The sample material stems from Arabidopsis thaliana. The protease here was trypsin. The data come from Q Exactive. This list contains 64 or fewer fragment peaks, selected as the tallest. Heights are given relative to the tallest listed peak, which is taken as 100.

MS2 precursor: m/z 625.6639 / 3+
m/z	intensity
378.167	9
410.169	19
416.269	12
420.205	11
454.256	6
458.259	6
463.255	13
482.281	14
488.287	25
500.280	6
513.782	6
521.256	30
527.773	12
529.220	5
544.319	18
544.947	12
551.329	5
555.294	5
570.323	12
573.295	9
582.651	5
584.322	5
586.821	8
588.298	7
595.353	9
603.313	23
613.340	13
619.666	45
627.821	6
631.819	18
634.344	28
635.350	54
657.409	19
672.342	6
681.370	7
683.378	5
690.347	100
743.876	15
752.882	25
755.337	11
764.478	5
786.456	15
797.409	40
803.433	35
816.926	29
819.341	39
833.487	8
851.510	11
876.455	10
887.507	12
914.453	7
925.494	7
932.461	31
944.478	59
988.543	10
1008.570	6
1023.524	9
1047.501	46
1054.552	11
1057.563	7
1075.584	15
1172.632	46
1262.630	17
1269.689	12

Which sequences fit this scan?
ELKEISKDEISDALER (prob. 0.99)

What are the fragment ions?
b8-H2O^2 463.26
y4 488.29
b4 500.28
b9-H2O^2 527.77
y15^3 582.65
b10-H2O^2 584.32
y10^2 588.30
b5-H2O 595.35
y5 603.31
parent-H2O^3 619.67
y11^2 631.82
y6-H2O 672.34
y6 690.35
y13-H2O^2 743.88
y13^2 752.88
y7 803.43
y14^2 816.93
y8-H2O 914.45
b8-H2O 925.49
y9 1047.50
b9-H2O 1054.55
y11 1262.63
Another precursor seems to contribute: M[Oxidation]KEGQNDIFYITGESK (3+), giving y5 521.26, y6 634.34, y7 797.41, y8 944.48, y9 1057.56